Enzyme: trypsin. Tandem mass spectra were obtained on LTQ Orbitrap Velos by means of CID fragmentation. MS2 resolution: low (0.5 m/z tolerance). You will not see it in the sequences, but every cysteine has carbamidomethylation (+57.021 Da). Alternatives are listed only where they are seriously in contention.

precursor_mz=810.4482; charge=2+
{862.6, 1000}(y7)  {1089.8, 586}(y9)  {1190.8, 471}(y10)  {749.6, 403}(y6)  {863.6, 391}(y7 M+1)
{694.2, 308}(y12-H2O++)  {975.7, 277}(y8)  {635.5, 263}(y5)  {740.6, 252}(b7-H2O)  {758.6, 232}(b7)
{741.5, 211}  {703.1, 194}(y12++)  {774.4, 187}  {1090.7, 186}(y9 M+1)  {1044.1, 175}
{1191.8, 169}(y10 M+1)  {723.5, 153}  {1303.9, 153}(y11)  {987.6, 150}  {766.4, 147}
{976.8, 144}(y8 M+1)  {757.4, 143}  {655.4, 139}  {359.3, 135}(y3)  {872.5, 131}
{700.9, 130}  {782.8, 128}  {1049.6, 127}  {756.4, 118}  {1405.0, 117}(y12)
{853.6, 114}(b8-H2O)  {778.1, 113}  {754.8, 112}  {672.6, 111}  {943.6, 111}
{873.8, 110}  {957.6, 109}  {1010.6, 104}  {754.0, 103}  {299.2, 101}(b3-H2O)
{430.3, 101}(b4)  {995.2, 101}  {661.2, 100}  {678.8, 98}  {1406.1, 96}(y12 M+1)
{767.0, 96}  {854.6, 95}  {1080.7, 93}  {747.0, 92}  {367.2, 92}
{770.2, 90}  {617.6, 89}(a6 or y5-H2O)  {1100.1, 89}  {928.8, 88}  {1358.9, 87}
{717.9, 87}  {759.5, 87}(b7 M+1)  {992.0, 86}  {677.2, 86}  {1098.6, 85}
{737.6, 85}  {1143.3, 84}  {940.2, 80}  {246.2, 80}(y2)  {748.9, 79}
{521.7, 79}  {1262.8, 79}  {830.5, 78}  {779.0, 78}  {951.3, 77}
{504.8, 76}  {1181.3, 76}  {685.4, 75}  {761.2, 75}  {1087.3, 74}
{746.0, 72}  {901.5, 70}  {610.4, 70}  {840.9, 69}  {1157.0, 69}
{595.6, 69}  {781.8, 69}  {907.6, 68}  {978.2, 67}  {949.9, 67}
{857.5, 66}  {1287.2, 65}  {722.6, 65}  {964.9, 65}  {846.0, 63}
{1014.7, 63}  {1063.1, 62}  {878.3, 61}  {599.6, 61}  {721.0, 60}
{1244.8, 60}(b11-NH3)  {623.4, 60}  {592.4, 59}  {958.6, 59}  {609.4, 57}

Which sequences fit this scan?
SQTITNIINEFLAR (confidence 0.90)

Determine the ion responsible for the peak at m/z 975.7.
The peak at m/z 975.7 is y8: the last 8 residues (IINEFLAR), charge 1+.

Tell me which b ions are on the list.
b4 and b7.

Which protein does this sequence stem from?
RAP domain-containing protein (mhp067, Q601Y4, Mesomycoplasma hyopneumoniae), residues 346 to 359.